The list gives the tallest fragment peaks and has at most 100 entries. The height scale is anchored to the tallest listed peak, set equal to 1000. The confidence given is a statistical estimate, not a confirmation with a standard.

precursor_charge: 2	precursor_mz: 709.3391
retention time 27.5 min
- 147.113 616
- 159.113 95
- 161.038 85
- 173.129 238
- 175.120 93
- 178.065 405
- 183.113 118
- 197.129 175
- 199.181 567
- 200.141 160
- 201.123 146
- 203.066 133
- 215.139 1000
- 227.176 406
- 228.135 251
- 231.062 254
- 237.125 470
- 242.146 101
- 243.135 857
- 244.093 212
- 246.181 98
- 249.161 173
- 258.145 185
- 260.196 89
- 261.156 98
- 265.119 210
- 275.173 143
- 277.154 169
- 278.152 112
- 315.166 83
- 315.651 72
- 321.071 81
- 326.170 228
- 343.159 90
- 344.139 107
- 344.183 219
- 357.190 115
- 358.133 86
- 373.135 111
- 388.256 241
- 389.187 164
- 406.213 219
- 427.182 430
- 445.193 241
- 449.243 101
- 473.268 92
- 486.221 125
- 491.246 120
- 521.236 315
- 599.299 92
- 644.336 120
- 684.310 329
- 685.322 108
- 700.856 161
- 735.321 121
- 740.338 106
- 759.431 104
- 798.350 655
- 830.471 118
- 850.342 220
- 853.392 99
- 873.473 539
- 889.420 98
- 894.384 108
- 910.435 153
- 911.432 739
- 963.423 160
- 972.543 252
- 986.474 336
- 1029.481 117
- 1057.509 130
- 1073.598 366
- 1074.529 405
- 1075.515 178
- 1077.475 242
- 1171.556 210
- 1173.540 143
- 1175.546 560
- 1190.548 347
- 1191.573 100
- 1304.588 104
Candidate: LETYLNYDQMK
Confidence in the match: confident, 99%
Monoisotopic mass: 1416.6595 Da; Error: +2.9 ppm; Intensity explained: 33%; Backbone bonds with an ion: 10 of 10; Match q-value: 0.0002; Measured neutral mass: 1416.664 Da; Stretches of unproven order: none
Fragment ions: y1 = 147.113, a2 = 215.139, b2 = 243.135, y2 = 278.152, b3-H2O = 326.170, b3 = 344.183, y3-NH3 = 389.187, y3 = 406.213, y4 = 521.236, y5 = 684.310, y6 = 798.350, y7 = 911.432, y9 = 1175.546, y10 = 1304.588
Looks chimeric with: DDITVNEEILQK (2+, m/z 708.87): b2 = 231.062, y2 = 275.173, y3 = 388.256, b4 = 445.193, y6 = 759.431, y7 = 873.473, y8 = 972.543, b9 = 1029.481

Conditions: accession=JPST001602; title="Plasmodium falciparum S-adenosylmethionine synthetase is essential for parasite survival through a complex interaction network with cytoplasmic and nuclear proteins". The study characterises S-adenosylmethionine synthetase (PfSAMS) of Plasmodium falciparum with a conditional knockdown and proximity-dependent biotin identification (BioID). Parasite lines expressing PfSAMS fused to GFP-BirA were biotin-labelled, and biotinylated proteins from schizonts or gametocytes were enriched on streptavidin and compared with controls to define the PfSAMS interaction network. Sample details: organism: Plasmodium falciparum; strain: NF54; extract: streptavidin pull-down of biotinylated proteins; method: nanoLC-MS/MS Orbitrap Exploris 480 DDA positive mode. Protease: trypsin. Fragmentation | HCD.